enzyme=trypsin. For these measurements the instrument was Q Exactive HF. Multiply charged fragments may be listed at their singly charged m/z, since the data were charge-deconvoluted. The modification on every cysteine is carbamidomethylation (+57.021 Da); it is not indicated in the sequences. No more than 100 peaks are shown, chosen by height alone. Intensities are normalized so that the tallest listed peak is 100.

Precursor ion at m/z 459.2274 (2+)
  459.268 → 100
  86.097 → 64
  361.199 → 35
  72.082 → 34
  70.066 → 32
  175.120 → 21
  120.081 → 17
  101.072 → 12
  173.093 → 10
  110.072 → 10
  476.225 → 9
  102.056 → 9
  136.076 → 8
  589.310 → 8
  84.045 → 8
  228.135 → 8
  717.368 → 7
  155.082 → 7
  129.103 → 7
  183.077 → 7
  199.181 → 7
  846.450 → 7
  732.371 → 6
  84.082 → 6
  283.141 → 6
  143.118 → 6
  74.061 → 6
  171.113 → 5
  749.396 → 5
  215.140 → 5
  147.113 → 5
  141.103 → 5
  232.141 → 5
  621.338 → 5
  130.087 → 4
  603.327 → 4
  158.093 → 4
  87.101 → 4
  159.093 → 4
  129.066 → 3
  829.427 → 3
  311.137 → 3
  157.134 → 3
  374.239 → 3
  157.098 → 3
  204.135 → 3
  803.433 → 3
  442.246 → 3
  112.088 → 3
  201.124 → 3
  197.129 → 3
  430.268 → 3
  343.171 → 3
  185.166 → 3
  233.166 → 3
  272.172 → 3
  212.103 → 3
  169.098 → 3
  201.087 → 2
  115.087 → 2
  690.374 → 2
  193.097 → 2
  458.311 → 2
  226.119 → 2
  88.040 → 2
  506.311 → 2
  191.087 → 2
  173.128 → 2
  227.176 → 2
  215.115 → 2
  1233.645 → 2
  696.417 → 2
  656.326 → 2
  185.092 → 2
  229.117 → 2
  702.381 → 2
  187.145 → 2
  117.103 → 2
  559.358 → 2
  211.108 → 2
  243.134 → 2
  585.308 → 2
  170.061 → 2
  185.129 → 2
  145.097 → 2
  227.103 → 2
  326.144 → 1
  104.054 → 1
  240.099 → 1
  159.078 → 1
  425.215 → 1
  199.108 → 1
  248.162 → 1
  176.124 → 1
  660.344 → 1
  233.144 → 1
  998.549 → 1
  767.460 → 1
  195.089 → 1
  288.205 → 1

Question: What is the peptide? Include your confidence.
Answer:
* EAGALDWR - 99%

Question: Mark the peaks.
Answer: y(1) (175.12); y(2) (361.20); y(3) (476.23); y(4) (589.31); y(5) (660.34); y(6) (717.37); b(2) (201.09); y(1)-NH3 (158.09); b(2)-H2O (183.08); b(3)-H2O (240.10); b(4)-H2O (311.14); a(1) (102.06); a(2) (173.09); immonium E-H2O (84.05); immonium L/I (86.10); immonium D (88.04); immonium R-NH3 (112.09); immonium W (159.09); immonium L/I isotope (87.10); y(1) isotope (176.12)

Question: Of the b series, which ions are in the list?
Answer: b2.

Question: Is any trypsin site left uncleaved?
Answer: It has none.